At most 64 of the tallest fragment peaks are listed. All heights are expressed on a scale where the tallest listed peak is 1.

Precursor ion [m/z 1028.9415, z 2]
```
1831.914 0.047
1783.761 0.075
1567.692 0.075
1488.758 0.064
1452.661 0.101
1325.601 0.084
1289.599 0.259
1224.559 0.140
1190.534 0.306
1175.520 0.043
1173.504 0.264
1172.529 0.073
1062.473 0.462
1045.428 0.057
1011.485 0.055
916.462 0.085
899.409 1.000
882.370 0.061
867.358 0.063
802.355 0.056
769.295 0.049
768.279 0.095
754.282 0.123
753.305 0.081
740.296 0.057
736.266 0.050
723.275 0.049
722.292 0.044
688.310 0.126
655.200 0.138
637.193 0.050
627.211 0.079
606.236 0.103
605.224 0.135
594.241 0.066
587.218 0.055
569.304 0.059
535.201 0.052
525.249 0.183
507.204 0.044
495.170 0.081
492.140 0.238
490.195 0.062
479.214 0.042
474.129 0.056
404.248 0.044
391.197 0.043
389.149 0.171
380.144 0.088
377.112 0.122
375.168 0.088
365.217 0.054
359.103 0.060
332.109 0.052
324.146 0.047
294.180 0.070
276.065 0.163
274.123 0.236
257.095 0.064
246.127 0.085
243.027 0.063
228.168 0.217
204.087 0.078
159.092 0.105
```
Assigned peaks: y2 (294.180), y3 (365.217), y4 (525.249), y5 (688.310), y6 (802.355), y7 (899.409), y8 (1062.473), y9 (1190.534), y10 (1289.599), y11 (1452.661), y12 (1567.692), y14 (1783.761), b2 (274.123), b3 (389.149), b4 (490.195), b5 (605.224), b6 (768.279), b7 (867.358), y9-NH3 (1173.504), b5-H2O (587.218), a2 (246.127), a6 (740.296), internal C(+57.02)D (276.065), internal DTD (332.109), internal C(+57.02)DT-H2O (359.103), internal YPN (375.168), internal C(+57.02)DT (377.112), internal TDY (380.144), internal YVQ (391.197), internal TDYV (479.214), internal C(+57.02)DTD (492.140), internal DTDY (495.170), internal PNYC(+57.02) (535.201), internal PNYC(+57.02)A (606.236), internal PNYC(+57.02)AF (753.305)
Peptide matches: {"IC(+57.02)DTDYVQYPNYC(+57.02)AFK": "confident, 99%"}
Mods: carbamidomethylation on C2 and carbamidomethylation on C13; Chemical formula: C92H129N21O29S2; Precursor mass error: -1.1 ppm; Intensity explained: 71%; Cleavages seen: 13 of 15; Protein: Acrosin-binding protein (ACRBP, A0A9L0R2I4); Protein's organism: Equus caballus; Neutral mass: 2055.868 Da; Order not shown by the fragments: I1-C2, F15-K16

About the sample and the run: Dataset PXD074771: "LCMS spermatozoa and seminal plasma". Source organism: Equus caballus. Conditions of this sample: material: seminal plasma. Digestion enzyme: trypsin. Acquisition details: instrument Q Exactive HF, fragmentation HCD.